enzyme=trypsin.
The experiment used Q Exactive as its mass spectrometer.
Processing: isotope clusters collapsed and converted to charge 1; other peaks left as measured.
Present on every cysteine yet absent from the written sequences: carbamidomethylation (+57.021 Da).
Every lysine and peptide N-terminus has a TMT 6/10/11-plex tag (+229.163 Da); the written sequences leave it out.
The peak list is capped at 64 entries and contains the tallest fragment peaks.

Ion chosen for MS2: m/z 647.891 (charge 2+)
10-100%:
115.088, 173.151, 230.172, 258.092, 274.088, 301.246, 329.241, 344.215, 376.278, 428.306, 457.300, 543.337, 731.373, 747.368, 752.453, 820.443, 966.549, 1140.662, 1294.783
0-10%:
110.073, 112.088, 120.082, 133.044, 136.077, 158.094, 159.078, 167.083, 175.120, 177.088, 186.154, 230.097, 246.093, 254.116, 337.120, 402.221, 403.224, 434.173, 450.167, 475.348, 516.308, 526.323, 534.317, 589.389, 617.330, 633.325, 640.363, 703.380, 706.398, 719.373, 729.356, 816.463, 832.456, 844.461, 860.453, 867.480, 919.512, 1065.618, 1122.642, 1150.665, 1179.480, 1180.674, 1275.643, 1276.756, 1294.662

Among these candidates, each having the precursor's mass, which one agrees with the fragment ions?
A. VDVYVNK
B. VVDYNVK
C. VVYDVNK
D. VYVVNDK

Candidate B: VVDYNVK.

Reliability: 0.99
Ion assignments: 136.077 imm(Y); 230.172 intact tag; 301.246 a1; 329.241 b1; 376.278 y1; 428.306 b2; 475.348 y2; 543.337 b3; 589.389 y3; 706.398 b4; 752.453 y4; 820.443 b5; 867.480 y5; 919.512 b6; 966.549 y6; 1294.783 p